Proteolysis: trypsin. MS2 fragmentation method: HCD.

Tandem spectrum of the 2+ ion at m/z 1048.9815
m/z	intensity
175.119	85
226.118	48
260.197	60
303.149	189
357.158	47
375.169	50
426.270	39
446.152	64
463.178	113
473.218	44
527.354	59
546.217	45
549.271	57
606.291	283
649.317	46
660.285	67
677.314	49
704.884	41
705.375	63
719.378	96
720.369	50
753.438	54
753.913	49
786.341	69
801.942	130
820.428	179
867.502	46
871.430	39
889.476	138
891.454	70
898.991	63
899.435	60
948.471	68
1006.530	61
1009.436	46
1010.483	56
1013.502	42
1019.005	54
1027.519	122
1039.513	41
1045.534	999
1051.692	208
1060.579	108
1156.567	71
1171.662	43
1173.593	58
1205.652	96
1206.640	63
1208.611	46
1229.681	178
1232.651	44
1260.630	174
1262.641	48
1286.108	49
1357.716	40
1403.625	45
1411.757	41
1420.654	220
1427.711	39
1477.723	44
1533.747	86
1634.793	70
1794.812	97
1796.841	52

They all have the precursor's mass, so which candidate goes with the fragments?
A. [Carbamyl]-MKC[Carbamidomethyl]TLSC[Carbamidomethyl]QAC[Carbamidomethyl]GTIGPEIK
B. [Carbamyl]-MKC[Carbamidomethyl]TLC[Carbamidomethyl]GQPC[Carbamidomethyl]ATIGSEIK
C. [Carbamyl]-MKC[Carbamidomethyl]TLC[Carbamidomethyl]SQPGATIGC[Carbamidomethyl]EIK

Answer C: [Carbamyl]-MKC[Carbamidomethyl]TLC[Carbamidomethyl]SQPGATIGC[Carbamidomethyl]EIK. A count of matched b and y ions gives 10 for A, 9 for B and 17 for C.

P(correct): 0.99
Assignments:
* 226.118 = int. QP
* 260.197 = y2
* 303.149 = b2
* 357.158 = int. C[Carbamidomethyl]TL-H2O
* 375.169 = int. C[Carbamidomethyl]TL
* 446.152 = b3-NH3
* 463.178 = b3
* 546.217 = b4-H2O
* 549.271 = y4
* 606.291 = y5
* 649.317 = a5
* 660.285 = b5-NH3
* 677.314 = b5
* 719.378 = y6
* 820.428 = y7
* 891.454 = y8
* 948.471 = y9
* 1027.519 = y10-H2O
* 1045.534 = y10
* 1156.567 = y11-NH3
* 1173.593 = y11
* 1260.630 = y12
* 1403.625 = y13-NH3
* 1420.654 = y13
* 1533.747 = y14
* 1634.793 = y15
* 1794.812 = y16